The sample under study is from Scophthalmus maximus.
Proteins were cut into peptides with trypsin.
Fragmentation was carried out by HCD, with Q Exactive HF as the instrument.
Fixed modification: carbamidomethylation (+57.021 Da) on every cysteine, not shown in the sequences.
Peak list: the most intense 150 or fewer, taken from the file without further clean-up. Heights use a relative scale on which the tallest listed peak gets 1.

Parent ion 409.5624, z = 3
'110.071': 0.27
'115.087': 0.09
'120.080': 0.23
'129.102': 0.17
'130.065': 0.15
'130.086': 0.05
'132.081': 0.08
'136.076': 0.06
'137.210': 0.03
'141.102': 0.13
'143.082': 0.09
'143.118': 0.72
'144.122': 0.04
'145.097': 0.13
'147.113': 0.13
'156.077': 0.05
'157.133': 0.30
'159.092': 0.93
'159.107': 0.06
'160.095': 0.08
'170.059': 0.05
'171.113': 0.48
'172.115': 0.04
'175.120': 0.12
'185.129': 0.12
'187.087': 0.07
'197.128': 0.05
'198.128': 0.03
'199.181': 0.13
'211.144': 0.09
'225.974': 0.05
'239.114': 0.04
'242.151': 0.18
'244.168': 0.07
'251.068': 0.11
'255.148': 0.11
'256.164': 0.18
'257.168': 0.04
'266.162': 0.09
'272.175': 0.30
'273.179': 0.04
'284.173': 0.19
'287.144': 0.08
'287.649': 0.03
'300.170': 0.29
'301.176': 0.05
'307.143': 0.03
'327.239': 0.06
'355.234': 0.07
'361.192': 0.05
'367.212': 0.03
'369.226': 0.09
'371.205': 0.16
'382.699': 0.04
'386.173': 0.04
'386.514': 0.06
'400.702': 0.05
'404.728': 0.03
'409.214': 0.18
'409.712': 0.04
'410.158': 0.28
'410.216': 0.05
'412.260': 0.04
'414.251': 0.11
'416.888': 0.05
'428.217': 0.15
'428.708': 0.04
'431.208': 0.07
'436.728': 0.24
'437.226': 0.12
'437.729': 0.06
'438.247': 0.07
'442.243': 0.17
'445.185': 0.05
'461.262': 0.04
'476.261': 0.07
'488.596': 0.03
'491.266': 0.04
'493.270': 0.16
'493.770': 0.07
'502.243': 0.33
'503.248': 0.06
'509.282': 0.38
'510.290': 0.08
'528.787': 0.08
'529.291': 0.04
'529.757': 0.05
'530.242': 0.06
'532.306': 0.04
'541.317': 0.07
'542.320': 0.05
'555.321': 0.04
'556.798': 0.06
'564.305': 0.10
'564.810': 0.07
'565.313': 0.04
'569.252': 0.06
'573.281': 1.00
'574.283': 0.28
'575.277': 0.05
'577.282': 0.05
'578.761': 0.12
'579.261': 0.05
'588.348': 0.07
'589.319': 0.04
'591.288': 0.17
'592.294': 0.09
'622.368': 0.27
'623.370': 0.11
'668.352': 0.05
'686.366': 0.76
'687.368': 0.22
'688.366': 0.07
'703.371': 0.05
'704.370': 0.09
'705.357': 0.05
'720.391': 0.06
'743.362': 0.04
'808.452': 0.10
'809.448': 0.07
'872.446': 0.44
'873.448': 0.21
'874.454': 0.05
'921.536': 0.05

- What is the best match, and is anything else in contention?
  VAALWLAAM[Oxidation]HK
Match confidence: 99%

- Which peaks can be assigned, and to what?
  imm(H) (110.07), AA-CO internal (115.09), y1-H2O (129.10), y1-NH3 (130.09), AA internal (143.08), a2 (143.12), a2 13C (144.12), y1 (147.11), AL-CO internal (157.13), imm(W) (159.09), imm(W) 13C (160.10), b2 (171.11), b2 13C (172.12), AL internal (185.13), b3 (242.15), y5-CH4SO++ (255.15), AAL internal (256.16), AAL internal 13C (257.17), y2-H2O (266.16), LW-CO internal (272.18), LW-CO internal 13C (273.18), y2 (284.17), y5++ (287.14), LW internal (300.17), LW internal 13C (301.18), a4 (327.24), b4 (355.23), y3-CH4SO (367.21), y7-CH4SO++ (404.73), y7-NH3++ (428.22), y3 (431.21), y7++ (436.73), y7++ 13C (437.23), y7++ 13C2 (437.73), y4-CH4SO (438.25), AALW internal (442.24), y8++ (493.27), y8++ 13C (493.77), y4 (502.24), y4 13C (503.25), y5-CH4SO (509.28), y9++ (528.79), y9++ 13C (529.29), y10-CH4SO++ (532.31), b5 (541.32), b5 13C (542.32), y10++ (564.31), y10++ 13C (564.81), y10++ 13C2 (565.31), y5 (573.28), y5 13C (574.28), y6-CH4SO (622.37), y6-CH4SO 13C (623.37), y6 (686.37), y6 13C (687.37), y6 13C2 (688.37), y7-CH4SO (808.45), y7-CH4SO 13C (809.45), y7 (872.45), y7 13C (873.45), y7 13C2 (874.45), y8-CH4SO (921.54)

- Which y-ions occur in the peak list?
  y1, y2, y3, y4, y5, y6, y7, y8, y9 and y10.

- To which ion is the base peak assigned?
  The peak at m/z 573.281 is y5: the last 5 residues (AAMHK), charge 1+.

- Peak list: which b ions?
  b2, b3, b4 and b5.

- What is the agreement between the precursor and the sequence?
  The deviation from the calculated m/z of 409.5620 is +1.0 ppm.